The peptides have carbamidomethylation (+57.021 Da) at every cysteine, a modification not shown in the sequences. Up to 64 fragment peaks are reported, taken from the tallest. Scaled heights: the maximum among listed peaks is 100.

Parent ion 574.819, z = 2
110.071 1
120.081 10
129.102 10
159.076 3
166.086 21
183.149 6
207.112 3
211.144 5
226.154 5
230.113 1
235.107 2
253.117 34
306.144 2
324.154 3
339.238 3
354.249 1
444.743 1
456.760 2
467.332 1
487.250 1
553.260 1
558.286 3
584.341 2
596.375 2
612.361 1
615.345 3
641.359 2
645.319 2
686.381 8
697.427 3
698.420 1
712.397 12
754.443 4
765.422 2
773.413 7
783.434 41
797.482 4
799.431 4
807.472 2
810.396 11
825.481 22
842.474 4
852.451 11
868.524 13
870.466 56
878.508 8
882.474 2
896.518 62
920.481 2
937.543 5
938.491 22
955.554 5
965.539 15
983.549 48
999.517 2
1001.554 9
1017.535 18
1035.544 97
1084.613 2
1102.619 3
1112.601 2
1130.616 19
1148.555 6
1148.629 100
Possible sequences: {"LPKKETGAASF": 0.99}
Modifications: none
Molecular formula: C52H85N13O16
Share of listed intensity explained: 71%
Backbone bonds with an ion: 10 of 10
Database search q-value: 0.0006
Measured neutral mass: 1147.623 Da
Order taken from the database: none
Fragment ions:
110.071 1 unknown
120.081 10 immonium F
129.102 10 unknown
159.076 3 int. TG
166.086 21 y1
183.149 6 a2
207.112 3 unknown
211.144 5 b2
226.154 5 int. PK
230.113 1 int. TGA
235.107 2 y2-H2O
253.117 34 y2
306.144 2 y3-H2O
324.154 3 y3
339.238 3 b3
354.249 1 int. PKK
444.743 1 unknown
456.760 2 unknown
467.332 1 b4
487.250 1 unknown
553.260 1 y6
558.286 3 unknown
584.341 2 int. PKKET
596.375 2 b5
612.361 1 unknown
615.345 3 unknown
641.359 2 int. PKKETG
645.319 2 unknown
686.381 8 unknown
697.427 3 b6
698.420 1 unknown
712.397 12 unknown
754.443 4 b7
765.422 2 unknown
773.413 7 unknown
783.434 41 unknown
797.482 4 a8
799.431 4 unknown
807.472 2 b8-H2O
810.396 11 y8
825.481 22 b8
842.474 4 unknown
852.451 11 unknown
868.524 13 a9
870.466 56 unknown
878.508 8 b9-H2O
882.474 2 unknown
896.518 62 b9
920.481 2 y9-H2O
937.543 5 unknown
938.491 22 y9
955.554 5 a10
965.539 15 b10-H2O
983.549 48 b10
999.517 2 unknown
1001.554 9 unknown
1017.535 18 y10-H2O
1035.544 97 y10
1084.613 2 unknown
1102.619 3 unknown
1112.601 2 unknown
1130.616 19 unknown
1148.555 6 unknown
1148.629 100 precursor

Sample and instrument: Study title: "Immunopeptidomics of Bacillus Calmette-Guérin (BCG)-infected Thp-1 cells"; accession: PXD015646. The study looks for mycobacterial peptides presented by HLA molecules on THP-1 macrophages infected with BCG, to find new tuberculosis vaccine antigens. HLA class I (W6/32) peptides were eluted from infected cells under several conditions (live or heat-killed BCG, with or without IFN-gamma plus anti-IL10, harvested at 1 or 7 days). Each sample was split into two HPLC fraction pools. Conditions of this sample: organism: Homo sapiens infected with Mycobacterium bovis BCG; strain: THP-1; material: macrophage-like cells (PMA-differentiated); treatment: infection with BCG-GFP; extract: HLA class I-bound peptides (W6/32 immunoprecipitation); fraction: pooled even HPLC fractions. The workflow contained no protease digestion step. Acquired on Orbitrap Fusion Lumos.